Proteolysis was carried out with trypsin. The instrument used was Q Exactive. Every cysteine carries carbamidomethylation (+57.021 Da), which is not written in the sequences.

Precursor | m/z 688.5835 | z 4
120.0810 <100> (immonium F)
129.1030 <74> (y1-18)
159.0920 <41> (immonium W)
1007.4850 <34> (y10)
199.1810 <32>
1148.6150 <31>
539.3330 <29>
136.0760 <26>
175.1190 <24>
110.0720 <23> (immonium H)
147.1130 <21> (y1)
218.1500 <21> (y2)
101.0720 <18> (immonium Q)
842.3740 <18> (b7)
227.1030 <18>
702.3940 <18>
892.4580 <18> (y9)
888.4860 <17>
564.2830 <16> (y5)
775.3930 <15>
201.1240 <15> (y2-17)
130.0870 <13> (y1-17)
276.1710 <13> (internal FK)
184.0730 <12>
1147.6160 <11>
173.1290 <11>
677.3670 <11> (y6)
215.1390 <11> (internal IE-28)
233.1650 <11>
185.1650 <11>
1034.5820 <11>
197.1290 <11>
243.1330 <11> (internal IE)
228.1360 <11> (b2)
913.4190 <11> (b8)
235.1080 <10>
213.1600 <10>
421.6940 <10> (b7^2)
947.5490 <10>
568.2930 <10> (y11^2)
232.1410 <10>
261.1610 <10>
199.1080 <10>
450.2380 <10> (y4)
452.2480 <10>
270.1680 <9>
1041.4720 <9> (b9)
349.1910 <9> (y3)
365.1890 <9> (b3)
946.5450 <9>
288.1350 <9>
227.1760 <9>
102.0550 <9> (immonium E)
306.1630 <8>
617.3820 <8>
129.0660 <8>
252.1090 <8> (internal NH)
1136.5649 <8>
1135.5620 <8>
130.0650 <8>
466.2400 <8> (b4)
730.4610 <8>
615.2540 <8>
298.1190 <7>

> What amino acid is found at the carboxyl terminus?
Lysine, K.

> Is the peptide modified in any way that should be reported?
Yes. Modification list: deamidation on N15.

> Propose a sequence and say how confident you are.
LNHTFNDAQIEWFKN[Deamidated]GSALNTMAK 0.99

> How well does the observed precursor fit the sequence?
theoretical_mz=688.5853; error=-2.7 ppm.